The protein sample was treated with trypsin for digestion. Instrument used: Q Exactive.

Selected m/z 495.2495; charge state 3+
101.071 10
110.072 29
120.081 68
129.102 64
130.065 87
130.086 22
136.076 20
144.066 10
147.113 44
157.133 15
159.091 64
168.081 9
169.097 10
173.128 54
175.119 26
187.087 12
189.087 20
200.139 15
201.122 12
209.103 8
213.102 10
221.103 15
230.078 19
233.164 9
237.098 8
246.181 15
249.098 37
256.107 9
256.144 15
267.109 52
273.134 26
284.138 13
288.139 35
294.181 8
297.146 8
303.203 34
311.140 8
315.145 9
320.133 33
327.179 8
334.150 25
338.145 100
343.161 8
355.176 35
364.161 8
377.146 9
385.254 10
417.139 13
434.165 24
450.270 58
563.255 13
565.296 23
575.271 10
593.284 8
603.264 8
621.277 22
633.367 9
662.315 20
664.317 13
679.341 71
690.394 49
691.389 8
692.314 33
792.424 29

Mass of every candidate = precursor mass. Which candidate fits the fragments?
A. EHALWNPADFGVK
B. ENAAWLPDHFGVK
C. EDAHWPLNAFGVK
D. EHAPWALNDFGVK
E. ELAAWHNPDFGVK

Selected: D, EHAPWALNDFGVK.

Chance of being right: 99%
Ions assigned: y1 +K 147.113, y2 +V 246.181, y3 +G 303.203, y4 +F 450.270, y5 +D 565.296, y6 +N 679.341, y7 +L 792.424, b2 +EH 267.109, b3 +A 338.145, b5 +PW 621.277, b5^2 311.140, b6 +A 692.314, y1-H2O 129.102, y1-NH3 130.086, y6-NH3 662.315, b2-H2O 249.098, b3-H2O 320.133, b5-H2O 603.264, a5 593.284, a6 664.317, internal-AP 169.097, internal-HA 209.103, internal-ND 230.078, internal-PW-CO 256.144, internal-PW 284.138, internal-LND 343.161, internal-APW 355.176, internal-NDF 377.146, internal-NDFG 434.165, imm. H 110.072, imm. F 120.081, imm. W 159.091